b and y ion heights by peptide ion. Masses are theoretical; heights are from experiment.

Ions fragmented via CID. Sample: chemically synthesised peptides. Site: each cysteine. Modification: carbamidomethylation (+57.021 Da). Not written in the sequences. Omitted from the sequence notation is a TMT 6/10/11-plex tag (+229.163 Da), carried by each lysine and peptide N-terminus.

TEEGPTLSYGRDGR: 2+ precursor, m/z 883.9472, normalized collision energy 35
331.218 10 b1
347.167 6 y3
460.260 39 b2
560.290 3 y5
561.289 19 y10²⁺
589.303 94 b3
646.325 18 b4
654.321 16 y12²⁺
710.867 11 b11²⁺
718.842 6 y13²⁺
723.353 3 y6
743.377 3 b5
768.381 29 b12²⁺
796.891 65 b13²⁺
810.385 8 y7
844.425 31 b6
923.469 3 y8
957.509 18 b7
1044.541 11 b8
1121.570 5 y10
1178.591 44 y11
1207.604 6 b9
1264.626 5 b10
1307.634 11 y12
1420.727 13 b11
1436.676 3 y13
1535.754 100 b12
1592.775 13 b13

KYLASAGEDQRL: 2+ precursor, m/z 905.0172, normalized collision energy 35
416.262 54 y3
531.289 5 y4
546.845 2 b6²⁺
575.355 1 b7²⁺
587.428 12 b1
639.877 2 b8²⁺
660.331 1 y5
697.390 11 b9²⁺
717.353 3 y6
750.491 7 b2
761.419 4 b10²⁺
788.390 5 y7
839.470 23 b11²⁺
863.576 14 b3
875.422 8 y8
934.613 9 b4
946.459 6 y9
1021.645 6 b5
1059.543 4 y10
1092.682 6 b6
1149.703 4 b7
1222.606 12 y11
1278.746 9 b8
1393.773 100 b9
1521.831 2 b10

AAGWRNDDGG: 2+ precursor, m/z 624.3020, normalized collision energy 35
248.088 3 y3
301.207 1 b1
372.244 9 b2
386.227 3 b5²⁺
429.266 3 b3
443.248 6 b6²⁺
500.762 33 b7²⁺
558.275 100 b8²⁺
586.786 6 b9²⁺
633.259 6 y6
771.446 1 b5
876.359 3 y8
947.397 2 y9

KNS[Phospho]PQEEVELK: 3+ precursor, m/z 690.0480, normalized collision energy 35
245.184 1 y2²⁺
294.218 16 b1²⁺
309.705 1 y3²⁺
351.239 20 b2²⁺
359.239 16 y4²⁺
376.276 45 y1
434.738 26 b3²⁺
483.265 2 b4²⁺
488.282 6 y6²⁺
489.360 52 y2
547.294 45 b5²⁺
552.311 4 y7²⁺
587.428 13 b1
600.837 31 y8²⁺
611.815 68 b6²⁺
618.402 59 y3
676.337 100 b7²⁺
684.336 13 y9²⁺
701.471 5 b2
717.471 52 y4
725.871 37 b8²⁺
741.358 25 y10²⁺
790.392 41 b9²⁺
846.513 50 y5
868.469 5 b3
965.522 1 b4
975.556 22 y6
1103.615 3 y7
1200.667 97 y8
1222.623 23 b6

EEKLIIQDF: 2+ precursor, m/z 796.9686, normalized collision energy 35
359.213 2 b1
409.172 2 y3
479.802 12 b4²⁺
488.255 3 b2
522.256 8 y4
536.344 28 b5²⁺
592.886 19 b6²⁺
656.916 23 b7²⁺
714.429 100 b8²⁺
748.424 1 y6
845.513 2 b3
958.597 4 b4
1071.681 8 b5
1105.682 3 y7
1184.766 7 b6
1234.724 2 y8

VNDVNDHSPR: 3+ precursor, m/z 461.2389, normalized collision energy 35
175.119 16 y1
248.635 29 y4²⁺
272.172 12 y2
306.148 9 y5²⁺
329.239 7 b1
359.204 18 y3
363.170 22 y6²⁺
412.704 85 y7²⁺
443.282 51 b2
470.218 2 y8²⁺
496.263 17 y4
512.256 12 b7²⁺
527.239 2 y9²⁺
555.773 7 b8²⁺
558.308 100 b3
604.299 12 b9²⁺
611.290 12 y5
657.377 11 b4
725.333 14 y6
771.420 3 b5
886.447 9 b6

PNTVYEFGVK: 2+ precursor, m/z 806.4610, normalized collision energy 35
376.276 58 y1
441.266 16 b2
475.344 13 y2
532.366 40 y3
542.314 40 b3
641.382 66 b4
643.353 1 y9²⁺
679.434 76 y4
808.477 2 y5
933.488 70 b6
971.540 100 y6
1070.608 29 y7
1080.556 29 b7
1137.578 25 b8
1171.656 15 y8
1236.646 41 b9
1285.699 6 y9

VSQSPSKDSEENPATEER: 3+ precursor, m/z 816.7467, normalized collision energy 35
304.162 12 y2
329.239 8 b1
416.271 5 b2
433.204 4 y3
473.217 3 y8²⁺
534.252 3 y4
544.329 11 b3
581.255 1 y10²⁺
586.856 8 b7²⁺
605.289 4 y5
631.361 14 b4
638.768 2 y11²⁺
644.369 100 b8²⁺
687.885 3 b9²⁺
702.342 15 y6
728.414 4 b5
752.406 33 b10²⁺
860.913 5 y13²⁺
873.949 50 b12²⁺
909.439 10 y14²⁺
922.476 4 b13²⁺
945.427 14 y8
952.955 17 y15²⁺
957.994 9 b14²⁺
1008.518 13 b15²⁺
1016.985 4 y16²⁺
1060.501 39 y17²⁺
1073.039 40 b16²⁺
1074.470 10 y9
1137.561 42 b17²⁺
1161.502 33 y10
1276.529 5 y11
1287.731 2 b8

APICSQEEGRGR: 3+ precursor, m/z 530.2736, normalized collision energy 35
175.119 8 y1
223.135 24 y4²⁺
232.140 10 y2
287.656 33 y5²⁺
301.207 28 b1
352.178 6 y6²⁺
398.260 12 b2
416.207 8 y7²⁺
445.263 13 y4
459.723 17 y8²⁺
511.344 77 b3
539.738 7 y9²⁺
574.306 7 y5
596.280 4 y10²⁺
644.807 100 y11²⁺
671.375 30 b4
679.340 18 b10²⁺
703.348 7 y6
707.851 36 b11²⁺
758.407 9 b5
831.407 1 y7
886.465 7 b6
918.439 2 y8
1015.508 13 b7
1144.551 12 b8

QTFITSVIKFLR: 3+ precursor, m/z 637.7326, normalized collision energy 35
288.203 5 y2
358.229 18 b1
396.768 5 y4²⁺
435.271 12 y3
453.310 12 y5²⁺
459.276 14 b2
546.361 13 y7²⁺
596.884 30 y8²⁺
606.345 79 b3
653.426 12 y9²⁺
719.429 22 b4
726.961 29 y10²⁺
738.963 28 b9²⁺
777.484 58 y11²⁺
792.529 17 y4
812.497 49 b10²⁺
820.477 13 b5
869.039 100 b11²⁺
905.613 14 y5
907.509 9 b6
1004.682 3 y6
1006.577 7 b7
1091.714 5 y7
1119.661 12 b8
1192.761 7 y8
1305.846 3 y9
1452.914 1 y10